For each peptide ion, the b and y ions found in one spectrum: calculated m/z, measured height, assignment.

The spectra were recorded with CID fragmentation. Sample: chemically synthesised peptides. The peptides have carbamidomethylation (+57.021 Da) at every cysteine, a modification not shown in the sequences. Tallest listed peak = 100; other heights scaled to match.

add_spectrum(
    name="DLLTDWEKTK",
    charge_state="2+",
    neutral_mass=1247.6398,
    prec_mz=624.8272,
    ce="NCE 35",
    data=[(229.118, 17, "b2"), (248.160, 5, "y2"), (342.202, 9, "b3"), (376.255, 8, "y3"), (403.706, 1, "y6^2+"), (443.250, 6, "b4"), (454.230, 7, "y7^2+"), (505.298, 6, "y4"), (510.772, 100, "y8^2+"), (551.774, 3, "b9^2+"), (558.277, 11, "b5"), (567.314, 25, "y9^2+"), (691.377, 26, "y5"), (744.356, 3, "b6"), (806.404, 24, "y6"), (873.399, 5, "b7"), (907.452, 53, "y7"), (1020.536, 18, "y8"), (1102.542, 5, "b9")]
)

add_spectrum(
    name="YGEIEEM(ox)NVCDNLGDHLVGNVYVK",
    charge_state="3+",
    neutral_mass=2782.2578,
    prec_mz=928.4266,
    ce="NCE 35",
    data=[(350.135, 12, "b3"), (409.245, 4, "y3"), (463.219, 6, "b4"), (508.313, 3, "y4"), (514.798, 5, "y9^2+"), (572.311, 1, "y10^2+"), (592.261, 5, "b5"), (600.822, 10, "y11^2+"), (622.356, 2, "y5"), (657.364, 7, "y12^2+"), (679.377, 15, "y6"), (714.386, 22, "y13^2+"), (721.304, 5, "b6"), (771.899, 15, "y14^2+"), (778.446, 14, "y7"), (851.914, 80, "y15^2+"), (868.339, 6, "b7"), (891.530, 8, "y8"), (901.449, 21, "y16^2+"), (946.875, 3, "b16^2+"), (958.470, 42, "y17^2+"), (982.382, 3, "b8"), (1003.417, 6, "b17^2+"), (1028.589, 5, "y9"), (1031.988, 49, "y18^2+"), (1052.951, 3, "b18^2+"), (1081.451, 13, "b9"), (1096.509, 64, "y19^2+"), (1138.483, 6, "b20^2+"), (1143.616, 7, "y10"), (1161.031, 100, "y20^2+"), (1188.018, 8, "b21^2+"), (1200.637, 9, "y11"), (1217.573, 30, "y21^2+"), (1241.481, 2, "b10"), (1269.549, 4, "b22^2+"), (1282.094, 1, "y22^2+"), (1310.604, 5, "y23^2+"), (1313.721, 2, "y12"), (1319.083, 4, "b23^2+"), (1356.508, 6, "b11"), (1427.764, 3, "y13"), (1583.635, 1, "b13"), (1702.822, 2, "y15"), (1755.684, 2, "b15")]
)

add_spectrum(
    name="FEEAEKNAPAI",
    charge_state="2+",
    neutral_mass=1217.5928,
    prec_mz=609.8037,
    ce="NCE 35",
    data=[(277.118, 20, "b2"), (300.192, 52, "y3"), (371.229, 7, "y4"), (406.161, 11, "b3"), (407.227, 5, "y8^2+"), (460.211, 4, "b8^2+"), (471.748, 4, "y9^2+"), (477.198, 11, "b4"), (485.272, 3, "y5"), (508.738, 11, "b9^2+"), (536.269, 11, "y10^2+"), (544.256, 44, "b10^2+"), (734.336, 5, "b6"), (742.409, 24, "y7"), (813.446, 26, "y8"), (848.378, 10, "b7"), (919.416, 100, "b8"), (942.489, 38, "y9"), (1071.532, 3, "y10"), (1087.505, 9, "b10")]
)

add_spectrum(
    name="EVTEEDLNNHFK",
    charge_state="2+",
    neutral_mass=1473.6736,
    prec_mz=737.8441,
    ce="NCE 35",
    data=[(229.118, 3, "b2"), (294.181, 16, "y2"), (431.240, 8, "y3"), (508.743, 5, "y8^2+"), (545.283, 13, "y4"), (573.265, 8, "y9^2+"), (588.251, 5, "b5"), (623.789, 100, "y10^2+"), (659.326, 26, "y5"), (673.323, 11, "y11^2+"), (703.278, 11, "b6"), (772.410, 26, "y6"), (816.362, 3, "b7"), (887.437, 42, "y7"), (930.405, 3, "b8"), (1016.480, 34, "y8"), (1145.522, 16, "y9"), (1181.507, 13, "b10"), (1246.570, 29, "y10"), (1328.575, 11, "b11")]
)

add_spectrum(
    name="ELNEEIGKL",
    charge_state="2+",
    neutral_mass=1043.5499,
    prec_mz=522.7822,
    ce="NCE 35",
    data=[(215.655, 7, "y4^2+"), (243.134, 7, "b2"), (260.197, 5, "y2"), (317.218, 50, "y3"), (357.177, 3, "b3"), (401.719, 12, "y7^2+"), (430.302, 22, "y4"), (457.235, 100, "b8^2+"), (458.261, 17, "y8^2+"), (486.219, 5, "b4"), (559.345, 13, "y5"), (615.262, 5, "b5"), (688.388, 7, "y6"), (728.346, 20, "b6"), (785.368, 7, "b7"), (802.430, 12, "y7"), (913.463, 13, "b8"), (915.515, 10, "y8")]
)

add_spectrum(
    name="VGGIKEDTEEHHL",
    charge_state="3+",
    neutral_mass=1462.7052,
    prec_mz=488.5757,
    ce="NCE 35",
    data=[(157.097, 3, "b2"), (203.614, 2, "y3^2+"), (214.119, 2, "b3"), (268.135, 2, "y4^2+"), (269.161, 6, "y2"), (327.203, 2, "b4"), (332.656, 2, "y5^2+"), (350.187, 1, "b7^2+"), (383.180, 20, "y6^2+"), (400.711, 3, "b8^2+"), (406.220, 7, "y3"), (440.693, 4, "y7^2+"), (455.298, 15, "b5"), (465.232, 3, "b9^2+"), (529.754, 2, "b10^2+"), (535.262, 13, "y4"), (569.262, 12, "y9^2+"), (584.340, 3, "b6"), (598.283, 6, "b11^2+"), (625.804, 5, "y10^2+"), (654.315, 38, "y11^2+"), (664.305, 7, "y5"), (666.813, 26, "b12^2+"), (682.826, 100, "y12^2+"), (699.367, 17, "b7"), (765.353, 2, "y6"), (800.415, 4, "b8"), (929.457, 3, "b9"), (1009.422, 2, "y8"), (1058.500, 1, "b10")]
)

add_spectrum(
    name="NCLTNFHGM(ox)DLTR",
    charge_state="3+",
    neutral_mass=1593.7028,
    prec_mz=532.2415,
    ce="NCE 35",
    data=[(252.642, 1, "y4^2+"), (275.081, 23, "b2"), (276.167, 3, "y2"), (388.165, 11, "b3"), (389.251, 5, "y3"), (423.200, 4, "y7^2+"), (444.195, 1, "b7^2+"), (472.706, 2, "b8^2+"), (489.213, 3, "b4"), (496.735, 15, "y8^2+"), (504.278, 1, "y4"), (553.756, 16, "y9^2+"), (603.255, 1, "b5"), (604.280, 54, "y10^2+"), (651.313, 7, "y5"), (660.822, 100, "y11^2+"), (708.334, 4, "y6"), (740.837, 6, "y12^2+"), (845.393, 2, "y7")]
)

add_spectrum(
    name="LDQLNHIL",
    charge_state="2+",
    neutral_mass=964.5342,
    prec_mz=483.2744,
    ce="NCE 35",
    data=[(229.118, 38, "b2"), (245.186, 13, "y2"), (305.190, 1, "y5^2+"), (357.177, 43, "b3"), (361.185, 12, "b6^2+"), (369.219, 42, "y6^2+"), (382.245, 42, "y3"), (417.727, 100, "b7^2+"), (426.732, 24, "y7^2+"), (470.261, 32, "b4"), (496.288, 57, "y4"), (584.304, 11, "b5"), (609.372, 58, "y5"), (721.363, 42, "b6"), (737.430, 58, "y6"), (834.447, 42, "b7"), (852.457, 21, "y7")]
)

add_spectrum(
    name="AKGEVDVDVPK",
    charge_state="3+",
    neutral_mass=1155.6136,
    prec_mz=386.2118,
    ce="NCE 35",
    data=[(129.084, 11, "b3^2+"), (147.113, 5, "y1"), (200.139, 9, "b2"), (229.634, 28, "y4^2+"), (243.140, 9, "b5^2+"), (244.166, 16, "y2"), (257.161, 1, "b3"), (279.168, 42, "y5^2+"), (300.653, 53, "b6^2+"), (336.682, 48, "y6^2+"), (343.234, 33, "y3"), (350.187, 59, "b7^2+"), (407.701, 19, "b8^2+"), (450.737, 2, "y8^2+"), (457.235, 8, "b9^2+"), (458.261, 100, "y4"), (479.248, 9, "y9^2+"), (485.272, 22, "b5"), (505.761, 6, "b10^2+"), (543.295, 3, "y10^2+"), (557.329, 35, "y5"), (600.299, 51, "b6"), (672.356, 14, "y6"), (699.367, 4, "b7"), (814.394, 2, "b8")]
)

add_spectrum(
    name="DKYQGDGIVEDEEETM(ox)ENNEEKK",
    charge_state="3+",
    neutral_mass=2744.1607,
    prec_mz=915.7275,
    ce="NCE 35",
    data=[(275.208, 4, "y2"), (404.250, 4, "y3"), (407.193, 11, "b3"), (519.232, 4, "y8^2+"), (533.293, 4, "y4"), (535.251, 5, "b4"), (553.262, 2, "b10^2+"), (569.756, 7, "y9^2+"), (634.277, 5, "y10^2+"), (647.336, 4, "y5"), (698.798, 5, "y11^2+"), (707.299, 18, "b6"), (761.379, 13, "y6"), (763.320, 16, "y12^2+"), (764.321, 5, "b7"), (804.339, 4, "b14^2+"), (820.833, 13, "y13^2+"), (854.863, 4, "b15^2+"), (877.405, 56, "b8"), (885.355, 9, "y14^2+"), (890.421, 15, "y7"), (934.889, 20, "y15^2+"), (976.473, 11, "b9"), (991.431, 5, "y16^2+"), (992.902, 2, "b17^2+"), (1019.942, 69, "y17^2+"), (1037.457, 7, "y8"), (1049.923, 2, "b18^2+"), (1077.455, 13, "y18^2+"), (1105.516, 49, "b10"), (1106.945, 62, "b19^2+"), (1138.505, 15, "y9"), (1169.995, 25, "y20^2+"), (1171.466, 9, "b20^2+"), (1220.543, 16, "b11"), (1235.987, 4, "b21^2+"), (1251.527, 100, "y21^2+"), (1267.547, 5, "y10"), (1300.035, 4, "b22^2+"), (1349.586, 5, "b12"), (1396.590, 2, "y11"), (1478.628, 4, "b13"), (1525.632, 4, "y12"), (1607.671, 4, "b14"), (1708.718, 2, "b15")]
)

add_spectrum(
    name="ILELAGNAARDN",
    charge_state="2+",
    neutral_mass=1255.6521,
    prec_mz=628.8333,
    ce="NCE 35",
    data=[(227.175, 13, "b2"), (248.088, 9, "y2"), (330.657, 3, "y6^2+"), (356.218, 24, "b3"), (359.167, 2, "y7^2+"), (404.189, 36, "y3"), (451.228, 2, "y9^2+"), (469.302, 20, "b4"), (475.226, 38, "y4"), (505.293, 26, "b10^2+"), (515.749, 16, "y10^2+"), (540.339, 50, "b5"), (546.263, 35, "y5"), (562.807, 41, "b11^2+"), (572.291, 24, "y11^2+"), (597.361, 56, "b6"), (660.306, 24, "y6"), (711.404, 7, "b7"), (717.327, 100, "y7"), (782.441, 21, "b8"), (788.365, 90, "y8"), (853.478, 25, "b9"), (901.449, 29, "y9"), (1009.579, 34, "b10"), (1030.491, 24, "y10"), (1124.606, 8, "b11"), (1143.575, 1, "y11")]
)

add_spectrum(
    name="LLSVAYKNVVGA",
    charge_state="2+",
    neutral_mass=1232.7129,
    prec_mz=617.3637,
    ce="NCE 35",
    data=[(227.175, 14, "b2"), (246.145, 19, "y3"), (294.179, 2, "y6^2+"), (314.207, 11, "b3"), (345.213, 4, "y4"), (375.711, 5, "y7^2+"), (388.239, 4, "b7^2+"), (411.229, 4, "y8^2+"), (413.276, 10, "b4"), (445.261, 6, "b8^2+"), (459.256, 14, "y5"), (460.764, 11, "y9^2+"), (484.313, 26, "b5"), (494.795, 90, "b9^2+"), (504.280, 18, "y10^2+"), (544.329, 100, "b10^2+"), (560.822, 33, "y11^2+"), (572.840, 82, "b11^2+"), (587.351, 38, "y6"), (647.376, 34, "b6"), (750.414, 64, "y7"), (775.471, 21, "b7"), (821.452, 63, "y8"), (889.514, 7, "b8"), (920.520, 11, "y9"), (988.583, 98, "b9"), (1007.552, 44, "y10"), (1087.651, 53, "b10"), (1120.636, 2, "y11")]
)